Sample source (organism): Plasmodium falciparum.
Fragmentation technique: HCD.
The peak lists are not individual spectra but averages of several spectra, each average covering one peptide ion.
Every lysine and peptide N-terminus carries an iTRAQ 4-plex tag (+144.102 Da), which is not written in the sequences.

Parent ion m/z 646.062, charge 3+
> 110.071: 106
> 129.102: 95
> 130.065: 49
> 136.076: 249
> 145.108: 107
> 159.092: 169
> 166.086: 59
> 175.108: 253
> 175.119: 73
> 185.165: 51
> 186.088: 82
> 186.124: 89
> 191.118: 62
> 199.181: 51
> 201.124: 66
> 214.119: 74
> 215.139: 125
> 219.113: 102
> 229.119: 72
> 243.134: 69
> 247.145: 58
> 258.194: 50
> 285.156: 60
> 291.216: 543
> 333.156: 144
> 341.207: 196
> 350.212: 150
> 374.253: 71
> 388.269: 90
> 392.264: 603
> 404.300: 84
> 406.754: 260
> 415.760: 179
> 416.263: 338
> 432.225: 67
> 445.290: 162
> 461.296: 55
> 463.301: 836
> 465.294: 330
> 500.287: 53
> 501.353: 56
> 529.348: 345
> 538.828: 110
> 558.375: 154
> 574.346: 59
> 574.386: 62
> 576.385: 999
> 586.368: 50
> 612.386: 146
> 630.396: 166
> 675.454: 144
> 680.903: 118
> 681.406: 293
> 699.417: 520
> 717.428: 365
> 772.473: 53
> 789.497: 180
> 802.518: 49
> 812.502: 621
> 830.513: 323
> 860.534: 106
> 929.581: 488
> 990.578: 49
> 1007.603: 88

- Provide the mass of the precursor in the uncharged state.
  1935.164 Da. Working: subtract the proton mass 1.00728 from the m/z, then multiply by 3.

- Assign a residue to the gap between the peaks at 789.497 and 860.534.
  Observed difference: 71.037. Matching residue: alanine (A). Residue mass: 71.037.

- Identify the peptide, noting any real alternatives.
  LSAITSLVFANVIATK [very strong]

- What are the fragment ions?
  576.385 (y4), 463.301 (y3), 812.502 (b7-H2O), 392.264 (y2), 291.216 (y1), 699.417 (b6-H2O), 929.581 (b8), 717.428 (b6), 529.348 (b4), 416.263 (b3), 830.513 (b7), 789.497 (y6), 630.396 (b5), 445.290 (y3-H2O), 558.375 (y4-H2O), 612.386 (b5-H2O), 675.454 (y5), 333.156 (internal-FAN), 215.139 (internal-IT), 145.108 (intact tag), 860.534 (y7), 219.113 (internal-FA), 388.269 (a3), 186.124 (internal-NV-CO), 1007.603 (y8), 186.088 (internal-AN), 214.119 (internal-NV), 374.253 (y2-H2O), 432.225 (internal-VFAN), 201.124 (internal-SL), 191.118 (internal-FA-CO), 285.156 (internal-ANV), 247.145 (internal-VF), 501.353 (a4), 772.473 (y6-NH3), 258.194 (b1), 990.578 (y8-NH3), 802.518 (a7)

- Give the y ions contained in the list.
  y1, y2, y3, y4, y5, y6, y7 and y8.

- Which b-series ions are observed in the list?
  b1, b3, b4, b5, b6, b7 and b8.

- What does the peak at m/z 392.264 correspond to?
  The m/z 392.264 peak is y2, meaning the last 2 residues (TK), charge 1+.